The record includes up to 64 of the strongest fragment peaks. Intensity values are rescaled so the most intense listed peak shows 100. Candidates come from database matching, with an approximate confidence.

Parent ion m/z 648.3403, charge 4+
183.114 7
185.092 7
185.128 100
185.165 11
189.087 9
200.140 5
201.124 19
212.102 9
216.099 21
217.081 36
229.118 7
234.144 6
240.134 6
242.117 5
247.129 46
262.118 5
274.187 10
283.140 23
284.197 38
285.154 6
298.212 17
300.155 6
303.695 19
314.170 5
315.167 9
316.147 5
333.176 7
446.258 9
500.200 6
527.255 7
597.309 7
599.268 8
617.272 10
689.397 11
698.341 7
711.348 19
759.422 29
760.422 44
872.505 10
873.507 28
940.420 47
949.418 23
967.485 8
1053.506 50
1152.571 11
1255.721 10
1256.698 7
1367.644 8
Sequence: IAVLGPGSWGTALSQVLNDNGHEVR
Probability correct: 90%
Other contenders: -
Modifications: none
Calculated mass: 2589.3299 Da
Precursor mass error: +0.8 ppm
Intensity explained: 38%
Bond coverage: 8 of 24
Protein match: Glycerol-3-phosphate dehydrogenase [NAD(P)+] (gpsA, Q93D83)
Species: Streptococcus mutans
Measured neutral mass: 2589.332 Da
Stretches of unproven order: I1-A2, L4-Q15, N18-D19, G21-E23, V24-R25
Labelled peaks:
183.114 7 ?
185.092 7 ?
185.128 100 b2
185.165 11 ?
189.087 9 ?
200.140 5 ?
201.124 19 ?
212.102 9 internal GPG
216.099 21 ?
217.081 36 ?
229.118 7 ?
234.144 6 ?
240.134 6 ?
242.117 5 ?
247.129 46 ?
262.118 5 ?
274.187 10 y2
283.140 23 ?
284.197 38 b3
285.154 6 ?
298.212 17 ?
300.155 6 ?
303.695 19 ?
314.170 5 ?
315.167 9 internal SQV
316.147 5 ?
333.176 7 ?
446.258 9 ?
500.200 6 ?
527.255 7 y9^2+
597.309 7 y5
599.268 8 ?
617.272 10 ?
689.397 11 ?
698.341 7 ?
711.348 19 y6
759.422 29 ?
760.422 44 ?
872.505 10 ?
873.507 28 ?
940.420 47 y8
949.418 23 ?
967.485 8 ?
1053.506 50 y9
1152.571 11 y10
1255.721 10 ?
1256.698 7 ?
1367.644 8 ?

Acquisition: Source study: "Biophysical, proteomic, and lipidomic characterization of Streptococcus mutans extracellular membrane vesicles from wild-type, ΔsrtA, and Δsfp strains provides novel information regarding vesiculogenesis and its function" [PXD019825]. The sample was taken from Streptococcus mutans serotype C. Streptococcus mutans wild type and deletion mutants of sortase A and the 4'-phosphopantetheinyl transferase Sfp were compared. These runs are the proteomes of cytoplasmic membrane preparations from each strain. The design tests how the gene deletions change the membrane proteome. The sample: material: cytoplasmic membrane; medium: Terleckyj defined medium; genotype: srtA deletion. Cleaved with trypsin. Instrument: Q Exactive HF.